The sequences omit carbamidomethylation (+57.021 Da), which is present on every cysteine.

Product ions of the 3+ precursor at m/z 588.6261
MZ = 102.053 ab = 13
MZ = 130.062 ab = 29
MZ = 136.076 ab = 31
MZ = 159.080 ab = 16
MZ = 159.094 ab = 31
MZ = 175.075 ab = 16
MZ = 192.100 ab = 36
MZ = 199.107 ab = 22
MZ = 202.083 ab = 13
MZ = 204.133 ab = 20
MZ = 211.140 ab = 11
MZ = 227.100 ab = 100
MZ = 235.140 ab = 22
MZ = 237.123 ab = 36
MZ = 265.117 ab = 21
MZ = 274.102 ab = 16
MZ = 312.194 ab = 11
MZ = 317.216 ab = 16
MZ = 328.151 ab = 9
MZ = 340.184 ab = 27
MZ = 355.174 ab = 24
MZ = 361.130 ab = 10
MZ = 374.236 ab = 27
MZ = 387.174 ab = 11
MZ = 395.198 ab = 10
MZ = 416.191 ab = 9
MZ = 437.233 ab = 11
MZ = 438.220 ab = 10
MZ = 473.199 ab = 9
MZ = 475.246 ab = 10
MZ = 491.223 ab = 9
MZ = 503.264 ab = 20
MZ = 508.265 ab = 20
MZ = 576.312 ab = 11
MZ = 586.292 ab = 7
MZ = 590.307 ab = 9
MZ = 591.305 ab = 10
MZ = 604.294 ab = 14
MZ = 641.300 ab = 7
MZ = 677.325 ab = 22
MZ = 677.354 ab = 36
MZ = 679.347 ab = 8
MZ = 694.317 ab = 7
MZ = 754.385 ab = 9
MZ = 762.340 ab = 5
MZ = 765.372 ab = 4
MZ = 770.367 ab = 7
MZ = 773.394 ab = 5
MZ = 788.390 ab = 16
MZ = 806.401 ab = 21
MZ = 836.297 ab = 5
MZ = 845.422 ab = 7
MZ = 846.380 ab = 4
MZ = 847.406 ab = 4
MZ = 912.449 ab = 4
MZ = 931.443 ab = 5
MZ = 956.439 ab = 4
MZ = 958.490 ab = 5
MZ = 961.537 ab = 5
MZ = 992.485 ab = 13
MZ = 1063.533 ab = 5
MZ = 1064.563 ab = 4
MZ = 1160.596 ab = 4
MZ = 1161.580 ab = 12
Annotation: 204.133 = y2 +GK, 317.216 = y3 +L, 374.236 = y4 +G, 590.307 = y6 +SE, 677.354 = y7 +S, 806.401 = y8 +E, 992.485 = y9 +W, 265.117 = b2 +YT, 491.223 = b4 +PE, 604.294 = b5 +I, 788.390 = y8-H2O, 473.199 = b4-H2O, 586.292 = b5-H2O, 754.385 = b7-H2O, 237.123 = a2, 274.102 = int SEG, 328.151 = int TPE, 340.184 = int PEI, 355.174 = int PAW, 136.076 = imm Y, 159.094 = imm W
Best match: YTPEIPAWESSEGLGK
Confidence: very strong
Alternatives: -
Modified residues: none
Molecular formula: C80H118N18O27
Calculated mass: 1762.8414 Da
Backbone bonds with an ion: 10 of 15
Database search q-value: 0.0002
Measured neutral mass: 1762.856 Da

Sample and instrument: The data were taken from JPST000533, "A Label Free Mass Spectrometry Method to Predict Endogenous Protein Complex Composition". Sample origin: Arabidopsis thaliana. Leaf soluble proteins enriched by differential centrifugation, RuBisCO depleted, native SEC or mixed-bed IEX fractionation; fractions acetone precipitated, urea denatured, trypsin digested; label-free LC-MS/MS on TripleTOF 5600 (profiling) or Q Exactive (mutant SEC, CoIP). Proteins were subjected to digestion with trypsin.